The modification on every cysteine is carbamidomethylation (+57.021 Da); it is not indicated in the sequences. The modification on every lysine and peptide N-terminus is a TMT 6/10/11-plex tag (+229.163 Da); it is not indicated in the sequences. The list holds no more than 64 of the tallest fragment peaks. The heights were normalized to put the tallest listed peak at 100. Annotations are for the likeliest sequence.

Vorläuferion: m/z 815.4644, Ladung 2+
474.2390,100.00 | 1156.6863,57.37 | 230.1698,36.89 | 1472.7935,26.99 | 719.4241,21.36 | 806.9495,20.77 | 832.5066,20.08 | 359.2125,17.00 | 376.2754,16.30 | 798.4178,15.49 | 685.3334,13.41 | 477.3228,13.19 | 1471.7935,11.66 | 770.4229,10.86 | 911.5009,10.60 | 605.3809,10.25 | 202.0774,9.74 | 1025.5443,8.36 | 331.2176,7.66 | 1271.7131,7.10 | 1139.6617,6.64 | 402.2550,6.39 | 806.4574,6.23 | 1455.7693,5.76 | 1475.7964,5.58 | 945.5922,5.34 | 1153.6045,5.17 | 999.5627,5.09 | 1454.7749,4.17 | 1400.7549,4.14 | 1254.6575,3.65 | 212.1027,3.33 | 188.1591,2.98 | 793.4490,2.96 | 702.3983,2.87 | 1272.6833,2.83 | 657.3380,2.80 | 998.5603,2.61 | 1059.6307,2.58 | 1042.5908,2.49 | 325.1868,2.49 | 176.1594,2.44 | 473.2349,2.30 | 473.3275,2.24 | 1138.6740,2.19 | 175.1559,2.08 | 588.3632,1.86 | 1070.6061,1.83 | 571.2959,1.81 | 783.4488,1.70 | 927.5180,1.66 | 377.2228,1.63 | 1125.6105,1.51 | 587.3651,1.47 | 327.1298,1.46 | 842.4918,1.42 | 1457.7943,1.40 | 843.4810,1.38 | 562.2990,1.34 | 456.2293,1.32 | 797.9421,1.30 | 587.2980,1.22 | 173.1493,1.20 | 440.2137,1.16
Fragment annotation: 212.1027 = int. PN; 230.1698 = intact tag; 325.1868 = int. PNI; 327.1298 = int. DPN; 331.2176 = a1; 359.2125 = b1; 376.2754 = y1; 440.2137 = int. DPNI; 456.2293 = b2-H2O; 474.2390 = b2; 477.3228 = y2; 571.2959 = b3; 587.3651 = y3-H2O; 605.3809 = y3; 657.3380 = a4; 685.3334 = b4; 702.3983 = y4-NH3; 719.4241 = y4; 770.4229 = a5; 798.4178 = b5; 806.4574 = precursor-H2O 2+; 806.9495 = precursor-NH3 2+; 832.5066 = y5; 911.5009 = b6; 945.5922 = y6; 1025.5443 = b7; 1059.6307 = y7; 1125.6105 = a8; 1138.6740 = y8-H2O; 1139.6617 = y8-NH3; 1153.6045 = b8; 1156.6863 = y8; 1254.6575 = b9; 1271.7131 = y9
Peptide call: EDPNILNQTK (prob. 0.99)
Theoretical neutral mass: 1628.9139 Da
Error: +0.2 ppm
Matched intensity: 78%
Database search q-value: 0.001
Precursor neutral mass: 1628.914 Da
Order taken from the database: none

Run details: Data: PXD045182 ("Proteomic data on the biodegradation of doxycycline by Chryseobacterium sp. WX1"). Taxon: Chryseobacterium sp. P567. Recorded for this sample: strain: WX1; material: cells; time: 24 h; medium: doxycycline degradation medium. The peptides come from proteins digested with trypsin. Which instrument and fragmentation? Orbitrap Exploris 480 and HCD.